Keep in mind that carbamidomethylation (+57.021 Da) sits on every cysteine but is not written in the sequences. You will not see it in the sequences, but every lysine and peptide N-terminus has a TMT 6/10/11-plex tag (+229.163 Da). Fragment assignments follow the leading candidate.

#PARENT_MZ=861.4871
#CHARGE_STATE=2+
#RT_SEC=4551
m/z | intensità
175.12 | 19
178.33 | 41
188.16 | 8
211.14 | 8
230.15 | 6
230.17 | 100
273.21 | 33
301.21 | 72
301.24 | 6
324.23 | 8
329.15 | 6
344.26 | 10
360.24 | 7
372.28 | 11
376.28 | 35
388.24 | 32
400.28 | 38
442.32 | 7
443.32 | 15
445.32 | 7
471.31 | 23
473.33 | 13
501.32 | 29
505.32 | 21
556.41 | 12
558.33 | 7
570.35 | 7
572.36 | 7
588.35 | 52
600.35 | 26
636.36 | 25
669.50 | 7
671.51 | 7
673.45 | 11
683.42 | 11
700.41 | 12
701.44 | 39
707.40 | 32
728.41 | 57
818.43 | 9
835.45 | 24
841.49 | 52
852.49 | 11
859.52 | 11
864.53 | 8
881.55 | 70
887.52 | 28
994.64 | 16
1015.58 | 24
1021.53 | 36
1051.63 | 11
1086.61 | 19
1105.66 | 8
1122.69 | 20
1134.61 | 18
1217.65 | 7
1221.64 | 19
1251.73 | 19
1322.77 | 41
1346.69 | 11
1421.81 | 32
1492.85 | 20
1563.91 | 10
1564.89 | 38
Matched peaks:
230.17: whole tag
273.21: a1+
301.21: b1+
360.24: a2+
376.28: y1+
388.24: b2+
473.33: a3+
501.32: b3+
505.32: y2+
588.35: b4+
636.36: y3+
673.45: a5+
683.42: b5-H2O+
701.44: b5+
707.40: y4+
818.43: y5-NH3+
835.45: y5+
859.52: a6+
887.52: b6+
1015.58: b7+
1021.53: y6+
1086.61: b8+
1134.61: y7+
1217.65: b9+
1221.64: y8+
1346.69: b10+
Best candidate: ASLSLWQAMEK
Estimated confidence: 99%
Modifications: only the fixed ones
Chemical formula: C72[13C]8H130N16[15N]2O21S
Calculated monoisotopic mass: 1720.9588 Da
Matched intensity: 50%
Cleavages seen: 10 of 10
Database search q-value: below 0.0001
Source protein: Epiplakin (EPPK1, P58107)
Neutral mass: 1720.960 Da
Another precursor seems to contribute: AVAEQIPLLVQGVR (2+, m/z 861.52): y1+ 175.12, b2+ 400.28, b3+ 471.31, y5+ 558.33, b4+ 600.35, b5+ 728.41, b6+ 841.49, y8+ 881.55, y9+ 994.64, b8+ 1051.63, y10+ 1122.69, y12+ 1322.77

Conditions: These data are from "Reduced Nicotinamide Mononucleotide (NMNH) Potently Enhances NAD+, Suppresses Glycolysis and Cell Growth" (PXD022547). Sample origin: Homo sapiens. Experimental condition: material: cultured cells. The digesting enzyme was trypsin. Setup: Orbitrap Fusion Lumos, HCD.